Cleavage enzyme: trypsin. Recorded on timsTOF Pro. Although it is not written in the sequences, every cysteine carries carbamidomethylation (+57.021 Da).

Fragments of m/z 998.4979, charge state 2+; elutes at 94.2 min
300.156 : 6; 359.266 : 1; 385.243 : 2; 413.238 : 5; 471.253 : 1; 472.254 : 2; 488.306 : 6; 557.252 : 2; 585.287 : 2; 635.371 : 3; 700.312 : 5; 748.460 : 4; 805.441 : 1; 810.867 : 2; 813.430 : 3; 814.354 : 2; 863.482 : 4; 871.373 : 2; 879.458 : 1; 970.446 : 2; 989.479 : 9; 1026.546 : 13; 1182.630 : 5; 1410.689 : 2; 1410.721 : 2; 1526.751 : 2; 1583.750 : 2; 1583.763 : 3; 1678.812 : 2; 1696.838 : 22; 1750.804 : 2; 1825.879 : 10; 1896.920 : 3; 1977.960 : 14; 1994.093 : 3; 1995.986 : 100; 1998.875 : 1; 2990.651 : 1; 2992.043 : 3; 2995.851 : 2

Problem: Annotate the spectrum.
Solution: 300.16 b3; 359.27 y3; 385.24 a4; 413.24 b4; 488.31 y4; 585.29 b6; 635.37 y5; 700.31 b7; 748.46 y6; 814.35 b8; 863.48 y7; 871.37 b9; 970.45 b10; 989.48 p-H2O++; 1026.55 y8; 1182.63 y10; 1526.75 y13; 1583.76 y14; 1678.81 y15-H2O; 1696.84 y15; 1750.80 b16; 1825.88 y16; 1896.92 y17; 1995.99 p

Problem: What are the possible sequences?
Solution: {"VAEIGDDNGVYDLFELVK": "confident, 99%"}

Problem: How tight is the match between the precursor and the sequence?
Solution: Error in ppm: -1.2 (calculated m/z 998.4991).